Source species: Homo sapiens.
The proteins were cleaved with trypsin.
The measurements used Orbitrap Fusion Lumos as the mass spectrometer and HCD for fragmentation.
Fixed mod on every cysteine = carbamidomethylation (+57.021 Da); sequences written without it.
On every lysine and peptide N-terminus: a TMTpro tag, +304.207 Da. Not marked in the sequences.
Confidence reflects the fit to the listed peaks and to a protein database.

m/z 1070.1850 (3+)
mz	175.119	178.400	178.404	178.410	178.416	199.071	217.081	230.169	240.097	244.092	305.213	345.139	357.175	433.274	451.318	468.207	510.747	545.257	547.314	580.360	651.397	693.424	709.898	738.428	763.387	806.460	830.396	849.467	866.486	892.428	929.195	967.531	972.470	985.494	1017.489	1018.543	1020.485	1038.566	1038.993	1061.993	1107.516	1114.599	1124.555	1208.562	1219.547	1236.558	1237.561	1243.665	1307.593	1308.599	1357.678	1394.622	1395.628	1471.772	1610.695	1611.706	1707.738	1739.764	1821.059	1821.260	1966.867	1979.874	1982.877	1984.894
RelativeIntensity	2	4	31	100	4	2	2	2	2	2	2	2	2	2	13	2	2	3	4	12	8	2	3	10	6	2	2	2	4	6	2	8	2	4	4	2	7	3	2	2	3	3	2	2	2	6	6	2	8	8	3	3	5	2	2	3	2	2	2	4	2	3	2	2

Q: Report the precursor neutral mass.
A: The neutral mass is 3207.533 Da, from (m/z − 1.00728) × 3.

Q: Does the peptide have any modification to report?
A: No modifications to list.

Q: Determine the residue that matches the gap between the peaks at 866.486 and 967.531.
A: The residue mass of threonine (T) is 101.048, which matches the gap of 101.045.

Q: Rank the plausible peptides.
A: NQSEEQSEASSEQLDQFTQSAEK
Reliability: 0.99

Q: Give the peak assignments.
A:
305.213: cleaved tag
345.139: int. QSE
357.175: int. QLD
451.318: y1
547.314: b2
580.360: y2
651.397: y3
738.428: y4
763.387: b4
866.486: y5
892.428: b5
967.531: y6
1020.485: b6
1107.516: b7
1114.599: y7
1208.562: a8
1236.558: b8
1237.561: b8 iso1
1307.593: b9
1308.599: b9 iso1
1357.678: y9
1394.622: b10
1395.628: y22++
1610.695: b12
1611.706: b12 iso1
1966.867: b15

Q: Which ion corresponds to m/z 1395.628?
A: m/z 1395.628: y22++, the last 22 residues (QSEEQSEASSEQLDQFTQSAEK), charge 2+.

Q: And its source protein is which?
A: Soluble lamin-associated protein of 75 kDa (FAM169A, Q9Y6X4), residues 609 to 631.

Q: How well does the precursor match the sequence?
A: The expected m/z is 1070.1840, making the error +1.0 ppm.